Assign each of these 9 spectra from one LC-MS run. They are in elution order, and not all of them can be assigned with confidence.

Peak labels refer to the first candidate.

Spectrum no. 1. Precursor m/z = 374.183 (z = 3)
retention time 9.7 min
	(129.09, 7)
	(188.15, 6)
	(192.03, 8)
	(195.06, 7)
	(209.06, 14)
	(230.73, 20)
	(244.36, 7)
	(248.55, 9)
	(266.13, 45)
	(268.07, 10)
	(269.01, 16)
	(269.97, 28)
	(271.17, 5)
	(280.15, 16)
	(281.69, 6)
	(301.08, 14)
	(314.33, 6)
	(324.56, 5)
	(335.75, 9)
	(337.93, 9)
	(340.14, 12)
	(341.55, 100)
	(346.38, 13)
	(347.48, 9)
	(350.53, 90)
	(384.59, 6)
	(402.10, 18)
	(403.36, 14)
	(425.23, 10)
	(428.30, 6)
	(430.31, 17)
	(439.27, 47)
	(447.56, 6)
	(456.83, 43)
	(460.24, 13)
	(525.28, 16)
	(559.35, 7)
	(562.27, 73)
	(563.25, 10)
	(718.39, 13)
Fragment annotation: 129.09 y1-H2O | 209.06 b2 | 230.73 b5++ | 266.13 b3 | 280.15 b6++ | 281.69 y5++ | 301.08 y3 | 350.53 y10+++ | 428.30 y8++ | 430.31 b9-H2O++ | 439.27 b9++ | 456.83 y9++ | 460.24 b5 | 525.28 y10++ | 559.35 b6 | 562.27 y5 | 563.25 y5 iso1 | 718.39 y7
Ranking:
1. AHGHGVC(+57.02)TGPK - confident
Modifications: carbamidomethylation on C7 | Share of listed intensity explained: 59%

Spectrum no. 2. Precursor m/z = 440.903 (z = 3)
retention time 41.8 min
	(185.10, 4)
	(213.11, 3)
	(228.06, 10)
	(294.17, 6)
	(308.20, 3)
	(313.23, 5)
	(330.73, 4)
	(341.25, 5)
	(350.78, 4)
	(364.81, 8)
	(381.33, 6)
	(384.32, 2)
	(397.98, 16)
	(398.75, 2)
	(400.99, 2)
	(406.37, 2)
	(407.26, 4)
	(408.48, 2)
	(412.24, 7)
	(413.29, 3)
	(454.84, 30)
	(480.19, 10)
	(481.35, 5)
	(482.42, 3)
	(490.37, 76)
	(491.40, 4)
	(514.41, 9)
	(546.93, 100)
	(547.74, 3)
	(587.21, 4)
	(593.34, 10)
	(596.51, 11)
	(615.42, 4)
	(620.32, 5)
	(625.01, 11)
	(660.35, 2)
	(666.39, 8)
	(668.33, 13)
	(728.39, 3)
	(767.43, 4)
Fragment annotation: 294.17 y2 | 308.20 b5++ | 364.81 b6++ | 480.19 y4 | 514.41 b9++ | 593.34 y5 | 615.42 b5 | 728.39 b6
Ranking:
1. FSKHDIIGEFK - leaning

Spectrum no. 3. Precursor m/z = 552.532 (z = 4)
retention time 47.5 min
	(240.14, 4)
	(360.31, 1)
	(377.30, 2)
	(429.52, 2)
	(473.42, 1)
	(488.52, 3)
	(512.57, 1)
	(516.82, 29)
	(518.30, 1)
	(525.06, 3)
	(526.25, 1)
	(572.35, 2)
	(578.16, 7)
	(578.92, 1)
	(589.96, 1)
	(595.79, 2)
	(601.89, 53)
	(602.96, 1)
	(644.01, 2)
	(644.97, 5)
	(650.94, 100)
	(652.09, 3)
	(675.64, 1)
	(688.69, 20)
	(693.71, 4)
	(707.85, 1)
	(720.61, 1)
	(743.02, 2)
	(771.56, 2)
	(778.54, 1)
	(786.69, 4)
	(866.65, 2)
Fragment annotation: no ion series assigned
Ranking: no reliable match

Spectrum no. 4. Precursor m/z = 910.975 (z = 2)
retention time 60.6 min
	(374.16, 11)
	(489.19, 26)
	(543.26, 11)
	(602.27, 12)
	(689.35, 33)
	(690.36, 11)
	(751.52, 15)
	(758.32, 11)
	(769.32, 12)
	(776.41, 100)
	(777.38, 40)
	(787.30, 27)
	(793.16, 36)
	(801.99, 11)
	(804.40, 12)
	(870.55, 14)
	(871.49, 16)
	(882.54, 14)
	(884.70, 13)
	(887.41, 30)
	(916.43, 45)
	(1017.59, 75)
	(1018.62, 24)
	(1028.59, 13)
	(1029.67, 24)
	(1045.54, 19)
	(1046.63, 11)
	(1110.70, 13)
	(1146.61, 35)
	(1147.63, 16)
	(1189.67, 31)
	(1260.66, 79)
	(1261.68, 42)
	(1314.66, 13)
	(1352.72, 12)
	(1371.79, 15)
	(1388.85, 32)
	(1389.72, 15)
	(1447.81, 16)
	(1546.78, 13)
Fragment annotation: 374.16 y3 | 489.19 y4 | 543.26 b5-H2O | 602.27 y5 | 689.35 y6 | 690.36 y6 iso1 | 751.52 y13++ | 758.32 y7-H2O | 776.41 y7 | 777.38 y7 iso1 | 787.30 b7-NH3 | 793.16 y14-H2O++ | 801.99 y14++ | 804.40 b7 | 887.41 y8-NH3 | 1017.59 y9 | 1018.62 y9 iso1 | 1028.59 b9-NH3 | 1045.54 b9 | 1046.63 b9 iso1 | 1146.61 y10 | 1147.63 y10 iso1 | 1260.66 y11 | 1261.68 y11 iso1 | 1314.66 b12-H2O | 1388.85 y12 | 1389.72 y12 iso1 | 1447.81 b13 | 1546.78 b14
Ranking:
1. FATLQNELQSSLDVQK - confident
Modifications: none | Share of listed intensity explained: 79%

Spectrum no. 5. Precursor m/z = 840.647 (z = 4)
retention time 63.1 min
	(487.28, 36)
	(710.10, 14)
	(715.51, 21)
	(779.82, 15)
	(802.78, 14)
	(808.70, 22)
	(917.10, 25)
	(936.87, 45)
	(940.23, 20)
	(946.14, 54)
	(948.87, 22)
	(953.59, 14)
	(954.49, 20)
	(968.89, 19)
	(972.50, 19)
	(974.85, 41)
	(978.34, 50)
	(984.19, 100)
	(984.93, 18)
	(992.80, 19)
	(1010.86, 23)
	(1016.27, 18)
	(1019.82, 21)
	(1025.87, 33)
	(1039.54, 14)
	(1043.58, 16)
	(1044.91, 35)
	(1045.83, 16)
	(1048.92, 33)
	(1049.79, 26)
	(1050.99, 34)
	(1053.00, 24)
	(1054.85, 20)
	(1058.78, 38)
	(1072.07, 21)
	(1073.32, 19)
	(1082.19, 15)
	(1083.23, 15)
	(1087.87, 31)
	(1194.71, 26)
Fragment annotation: no ion series assigned
Ranking: no peptide assigned

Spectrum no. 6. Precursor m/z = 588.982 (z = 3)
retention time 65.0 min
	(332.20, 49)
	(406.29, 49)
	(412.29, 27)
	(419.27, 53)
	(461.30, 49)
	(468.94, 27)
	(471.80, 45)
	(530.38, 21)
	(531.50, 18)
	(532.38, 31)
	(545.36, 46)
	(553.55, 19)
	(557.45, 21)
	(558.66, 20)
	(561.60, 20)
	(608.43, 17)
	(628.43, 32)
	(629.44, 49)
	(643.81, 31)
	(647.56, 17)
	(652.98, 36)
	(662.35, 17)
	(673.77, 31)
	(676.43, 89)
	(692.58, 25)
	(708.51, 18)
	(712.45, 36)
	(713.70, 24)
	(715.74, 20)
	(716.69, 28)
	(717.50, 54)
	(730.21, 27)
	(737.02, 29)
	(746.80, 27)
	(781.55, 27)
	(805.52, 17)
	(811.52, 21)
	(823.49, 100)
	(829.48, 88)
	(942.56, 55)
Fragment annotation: 412.29 y8++ | 468.94 y9++ | 471.80 b8++ | 532.38 y5 or b4 | 608.43 b11-H2O++ or y12-H2O++ | 629.44 b5 | 662.35 y6-NH3 | 811.52 b7-H2O | 823.49 y8 | 829.48 b7 | 942.56 b8
Ranking:
1. LYRVPSIISGM(+15.99)SSNPK - tentative

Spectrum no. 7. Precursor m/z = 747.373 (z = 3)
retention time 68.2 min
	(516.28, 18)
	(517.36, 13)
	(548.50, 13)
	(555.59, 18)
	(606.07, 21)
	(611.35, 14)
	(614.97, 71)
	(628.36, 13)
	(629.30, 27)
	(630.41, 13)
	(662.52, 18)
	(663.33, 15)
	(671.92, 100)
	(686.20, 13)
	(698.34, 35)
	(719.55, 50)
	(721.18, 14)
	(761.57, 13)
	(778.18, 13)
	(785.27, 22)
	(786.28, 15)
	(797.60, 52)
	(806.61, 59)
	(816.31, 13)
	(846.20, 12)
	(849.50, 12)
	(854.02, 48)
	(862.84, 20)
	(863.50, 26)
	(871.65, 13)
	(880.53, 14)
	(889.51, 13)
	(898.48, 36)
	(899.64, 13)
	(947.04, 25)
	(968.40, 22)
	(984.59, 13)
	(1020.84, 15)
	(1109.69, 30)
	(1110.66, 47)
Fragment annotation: 516.28 b4 | 555.59 b10++ | 611.35 b5-H2O | 614.97 y11++ | 629.30 b5 | 630.41 b5 iso1 | 671.92 y12++ | 686.20 b6 | 778.18 y14++ | 785.27 b7 | 797.60 y7 or y15-H2O++ | 806.61 y15++ | 862.84 y16++ | 880.53 b8-H2O | 898.48 b8 | 899.64 b8 iso1 | 968.40 y9 | 1020.84 y18++ | 1109.69 b10
Ranking:
1. SLEWIGVINPYNGGTSYNQK - confident
Modifications: none | Share of listed intensity explained: 56%

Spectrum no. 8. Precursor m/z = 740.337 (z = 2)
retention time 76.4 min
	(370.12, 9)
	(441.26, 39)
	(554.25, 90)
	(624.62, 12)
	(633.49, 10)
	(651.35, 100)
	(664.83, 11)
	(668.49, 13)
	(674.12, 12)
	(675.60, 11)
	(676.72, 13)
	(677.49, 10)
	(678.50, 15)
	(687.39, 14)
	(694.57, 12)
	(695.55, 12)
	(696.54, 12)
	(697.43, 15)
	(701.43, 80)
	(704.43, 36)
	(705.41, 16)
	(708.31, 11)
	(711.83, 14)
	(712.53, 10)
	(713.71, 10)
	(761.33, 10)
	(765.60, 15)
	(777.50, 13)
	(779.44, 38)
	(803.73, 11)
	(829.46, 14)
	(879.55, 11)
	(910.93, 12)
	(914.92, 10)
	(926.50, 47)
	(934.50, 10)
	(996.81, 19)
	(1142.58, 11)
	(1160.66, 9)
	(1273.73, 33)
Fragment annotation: no ion series assigned
Ranking: unidentified

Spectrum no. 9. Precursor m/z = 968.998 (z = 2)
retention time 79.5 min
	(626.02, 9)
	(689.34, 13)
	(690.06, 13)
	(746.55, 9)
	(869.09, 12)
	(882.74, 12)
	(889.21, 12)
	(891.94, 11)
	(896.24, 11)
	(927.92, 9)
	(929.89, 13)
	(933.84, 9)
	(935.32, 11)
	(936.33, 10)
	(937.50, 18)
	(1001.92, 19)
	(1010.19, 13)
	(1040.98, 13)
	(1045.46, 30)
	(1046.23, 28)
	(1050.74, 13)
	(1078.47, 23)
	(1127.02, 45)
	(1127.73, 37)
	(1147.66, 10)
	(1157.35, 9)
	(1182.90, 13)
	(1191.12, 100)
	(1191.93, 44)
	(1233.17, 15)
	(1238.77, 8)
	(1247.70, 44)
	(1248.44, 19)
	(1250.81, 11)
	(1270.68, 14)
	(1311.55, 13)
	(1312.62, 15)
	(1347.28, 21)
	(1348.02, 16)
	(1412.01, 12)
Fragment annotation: no ion series assigned
Ranking: no confident match

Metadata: Species listed for the study: Mus musculus and Rattus norvegicus. Sample details: method: Orbitrap Elite, nanoLC-MS/MS, CID top-10, positive; genotype: Noelin-1 knockout; treatment: affinity purification with anti-Noelin-1 serum. The enzyme used for digestion was trypsin. Fragmentation technique: CID. Fragment m/z values are accurate only to about 0.5.